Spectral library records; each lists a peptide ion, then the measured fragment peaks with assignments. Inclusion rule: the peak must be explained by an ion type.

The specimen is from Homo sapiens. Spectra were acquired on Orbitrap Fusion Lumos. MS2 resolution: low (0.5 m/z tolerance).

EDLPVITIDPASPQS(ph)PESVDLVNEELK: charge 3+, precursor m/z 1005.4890
147.1/18[y1] 227.1/23[b2-H2O] 245.1/33[b2]
260.2/22[y2] 358.2/24[b3] 366.2/18[y6++]
371.2/20[y3-H2O] 389.3/20[y3] 455.3/18[b4]
526.3/20[a5] 536.3/30[b5-H2O] 554.3/63[b5]
555.3/26[b5 M+1] 632.4/58[y5] 633.4/26[y5 M+1]
639.3/43[a6] 667.4/30[b6] 721.1/33[y13-H3PO4++]
731.4/33[y6] 732.4/17[y6 M+1] 750.4/31[b7-H2O]
768.4/27[b7] 833.7/41[y15-H3PO4++ or y14++] 844.5/29[y7]
845.6/19[y7 M+1] 863.5/22[b8-H2O] 882.7/100[y15++]
926.0/34[y16++] 959.6/53[y8] 1010.2/45[y18++]
1058.6/17[y9] 1067.7/21[y19++] 1145.7/29[y10]
1146.8/19[y10 M+1] 1371.8/18[y12] 1372.8/18[y12 M+1]
ID confidence: probable, 90%
Not ruled out: EDLPVITIDPAS(ph)PQSPESVDLVNEELK (outside chance, 5%)

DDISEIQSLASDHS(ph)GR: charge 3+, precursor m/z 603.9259
157.1/29[y1-H2O] 203.1/34[a2] 231.1/65[b2]
344.3/28[b3] 413.2/24[b4-H2O or y8-H3PO4++] 431.2/17[b4]
438.3/27[y4-H3PO4] 505.3/31[y9++] 536.2/19[y4]
569.5/29[y10++] 576.9/51[y11-H3PO4++] 625.9/36[y11++]
640.4/54[y6-H3PO4] 656.4/17[b6-NH3] 685.1/100[y13-H3PO4++]
690.5/31[y12++] 711.3/39[y7-H3PO4] 733.8/91[y13++]
738.3/32[y6] 790.6/25[y14++] 809.3/43[y7]
810.4/27[y7 M+1] 911.5/40[y9-H3PO4] 1009.5/32[y9]
1010.6/21[y9 M+1]
ID confidence: secure, 98%

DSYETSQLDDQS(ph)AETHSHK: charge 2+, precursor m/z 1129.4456
129.2/54[y1-H2O] 136.1/81[imm(Y)] 284.2/38[y2]
348.1/55[b3-H2O] 366.1/44[b3] 371.2/47[y3]
477.2/22[b4-H2O] 495.2/48[b4] 508.3/26[y4]
578.3/26[b5-H2O] 596.3/19[b5] 609.3/63[y5]
665.3/27[b6-H2O] 738.4/22[y6] 782.9/17[y14-H3PO4++]
793.3/17[b7-H2O] 809.3/27[y7] 878.5/28[y8-H3PO4]
898.0/19[y16-H3PO4++] 1006.6/28[y9-H3PO4] 1072.0/44[y18++]
1080.4/100[precursor-H3PO4++] 1104.6/17[y9] 1120.5/27[precursor-H2O++]
1219.5/20[y10] 1236.6/37[y11-H3PO4] 1237.6/18[y11-H3PO4 M+1]
1349.7/31[y12-H3PO4]
ID confidence: secure, 99%